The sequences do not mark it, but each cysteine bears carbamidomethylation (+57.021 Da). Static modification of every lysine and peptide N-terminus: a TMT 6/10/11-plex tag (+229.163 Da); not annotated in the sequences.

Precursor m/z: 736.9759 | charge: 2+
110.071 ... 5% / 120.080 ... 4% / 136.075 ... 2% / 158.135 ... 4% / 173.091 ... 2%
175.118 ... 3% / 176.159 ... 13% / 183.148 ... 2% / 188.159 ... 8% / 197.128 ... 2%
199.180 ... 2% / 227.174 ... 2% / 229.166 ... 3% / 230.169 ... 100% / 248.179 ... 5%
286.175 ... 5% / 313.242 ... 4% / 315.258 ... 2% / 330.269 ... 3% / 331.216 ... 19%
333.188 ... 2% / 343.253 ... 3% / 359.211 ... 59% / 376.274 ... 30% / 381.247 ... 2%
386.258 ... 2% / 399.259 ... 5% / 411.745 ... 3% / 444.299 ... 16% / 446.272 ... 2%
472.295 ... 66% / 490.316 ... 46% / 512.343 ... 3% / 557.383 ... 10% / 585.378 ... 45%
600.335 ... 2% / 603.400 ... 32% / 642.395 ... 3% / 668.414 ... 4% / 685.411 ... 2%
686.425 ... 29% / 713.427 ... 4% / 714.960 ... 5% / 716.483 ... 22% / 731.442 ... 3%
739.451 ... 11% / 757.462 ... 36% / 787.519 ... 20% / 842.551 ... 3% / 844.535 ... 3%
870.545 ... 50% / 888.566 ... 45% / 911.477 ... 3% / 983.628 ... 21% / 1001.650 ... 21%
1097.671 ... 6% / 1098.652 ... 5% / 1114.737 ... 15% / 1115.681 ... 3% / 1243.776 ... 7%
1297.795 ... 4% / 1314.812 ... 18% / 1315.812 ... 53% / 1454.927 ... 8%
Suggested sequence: ELITALINK 99%
Elemental formula: C62[13C]8H123N13[15N]2O18
Precursor error: -0.5 ppm
Share of listed intensity explained: 78%
Bond coverage: 8 of 8
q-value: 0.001
Annotation:
- tag ion, 230.169
- b2, 472.295
- b1, 359.211
- b6, 870.545
- y2, 490.316
- b3, 585.378
- y6, 888.566
- b5, 757.462
- y3, 603.400
- y1, 376.274
- b4, 686.425
- y4, 716.483
- y7, 1001.650
- b7, 983.628
- y5, 787.519
- a1, 331.216
- a2, 444.299
- y8, 1114.737
- b5-H2O, 739.451
- a3, 557.383
- b8, 1097.671
- int(ITA), 286.175
- int(LITA), 399.259
- b4-H2O, 668.414
- a6, 842.551
- int(LI), 227.174
- int(TA), 173.091
- int(LI-CO), 199.180

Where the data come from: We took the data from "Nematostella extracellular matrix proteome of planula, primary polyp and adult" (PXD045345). Sample from Nematostella vectensis. Conditions of this sample: material: decellularized mesoglea (extracellular matrix). Digestion: trypsin. The spectra were recorded on Q Exactive.